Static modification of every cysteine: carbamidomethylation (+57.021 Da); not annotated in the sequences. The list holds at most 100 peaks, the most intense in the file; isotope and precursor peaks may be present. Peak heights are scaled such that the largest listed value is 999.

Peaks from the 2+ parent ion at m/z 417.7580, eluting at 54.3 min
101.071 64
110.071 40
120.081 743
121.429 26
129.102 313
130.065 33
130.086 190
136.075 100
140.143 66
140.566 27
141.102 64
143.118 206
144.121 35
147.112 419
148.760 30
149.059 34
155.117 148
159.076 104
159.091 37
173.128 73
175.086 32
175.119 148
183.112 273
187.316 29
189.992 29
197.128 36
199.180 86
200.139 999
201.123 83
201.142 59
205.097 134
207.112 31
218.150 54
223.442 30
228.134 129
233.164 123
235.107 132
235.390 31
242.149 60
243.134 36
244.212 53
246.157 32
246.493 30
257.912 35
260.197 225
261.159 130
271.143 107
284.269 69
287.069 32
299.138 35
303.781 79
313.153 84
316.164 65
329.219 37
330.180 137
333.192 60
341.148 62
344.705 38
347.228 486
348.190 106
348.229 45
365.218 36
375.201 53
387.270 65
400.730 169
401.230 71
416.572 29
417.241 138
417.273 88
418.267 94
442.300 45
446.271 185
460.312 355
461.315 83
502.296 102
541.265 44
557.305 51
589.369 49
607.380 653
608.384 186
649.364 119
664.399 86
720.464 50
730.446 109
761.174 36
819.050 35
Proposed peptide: NLFISLK [high]
Cleavages seen: 6 of 6
Protein: Fibronectin type III domain-containing protein-like (LOC116286544, A0A6P8GZP3)
Protein positions: 541-547
Peak labels: {"120.081": "imm. F", "129.102": "y1-H2O", "130.086": "y1-NH3", "147.112": "y1", "173.128": "internal IS-CO", "183.112": "internal IS-H2O", "200.139": "a2", "201.123": "internal IS", "201.142": "a2 13C", "228.134": "b2", "233.164": "internal LF-CO", "260.197": "y2", "261.159": "internal LF", "329.219": "y3-H2O", "330.180": "internal FIS-H2O", "347.228": "y3", "348.190": "internal FIS", "348.229": "y3 13C", "375.201": "b3", "442.300": "y4-H2O", "460.312": "y4", "461.315": "y4 13C", "557.305": "b5-H2O", "589.369": "y5-H2O", "607.380": "y5", "608.384": "y5 13C", "720.464": "y6"}

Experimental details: Sample species: Actinia fragacea. Sample conditions: material: nematocysts; extract: SDT buffer protein extract, trypsin digest. Digest: trypsin. Analysis was carried out on Q Exactive HF.